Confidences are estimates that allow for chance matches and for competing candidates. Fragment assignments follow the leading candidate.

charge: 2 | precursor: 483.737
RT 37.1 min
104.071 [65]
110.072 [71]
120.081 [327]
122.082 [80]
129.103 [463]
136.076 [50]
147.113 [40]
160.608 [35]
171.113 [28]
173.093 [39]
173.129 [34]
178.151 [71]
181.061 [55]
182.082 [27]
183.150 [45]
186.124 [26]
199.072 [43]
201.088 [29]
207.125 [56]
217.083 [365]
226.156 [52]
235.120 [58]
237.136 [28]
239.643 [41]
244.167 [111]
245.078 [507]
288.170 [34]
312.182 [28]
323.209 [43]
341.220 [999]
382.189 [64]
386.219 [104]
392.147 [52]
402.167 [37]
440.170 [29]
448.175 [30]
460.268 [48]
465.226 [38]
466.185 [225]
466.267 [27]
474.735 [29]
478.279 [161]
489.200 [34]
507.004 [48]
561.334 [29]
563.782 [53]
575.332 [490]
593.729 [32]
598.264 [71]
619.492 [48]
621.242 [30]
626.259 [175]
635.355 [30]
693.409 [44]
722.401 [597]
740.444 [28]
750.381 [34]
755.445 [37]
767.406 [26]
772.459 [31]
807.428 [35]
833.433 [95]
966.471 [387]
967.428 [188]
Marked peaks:
- y3+, 341.220
- y6+, 722.401
- b2+, 245.078
- y5+, 575.332
- y1-H2O+, 129.103
- p+, 966.471
- a2+, 217.083
- imm(F), 120.081
- b5+, 626.259
- y4+, 478.279
- y2+, 244.167
- y7-H2O+, 833.433
- imm(H), 110.072
- a5+, 598.264
- int FPH, 382.189
- int PH, 235.120
- int PH-CO, 207.125
- y2-H2O+, 226.156
- b3+, 392.147
- y4-H2O+, 460.268
- y3-H2O+, 323.209
- y4++, 239.643
- y1+, 147.113
- y5++, 288.170
- b4+, 489.200
- p-H2O++, 474.735
First choice: DEFPHPPK
Reliability: 99%
Mods: none | Formula: C45H63N11O13 | Explained intensity: 74% | Bond coverage: 6 of 7 | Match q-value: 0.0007 | From protein: Gem-associated protein 4 (GEMIN4, P57678) | Neutral mass: 965.459 Da | Residues the ladder does not order: D1-E2

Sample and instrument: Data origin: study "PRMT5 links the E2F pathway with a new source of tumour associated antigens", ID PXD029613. Taxon: Homo sapiens. The sample: strain: HCT116; material: colon cancer cells. The peptides were analyzed without enzymatic digestion. Instrument | Orbitrap Fusion Lumos.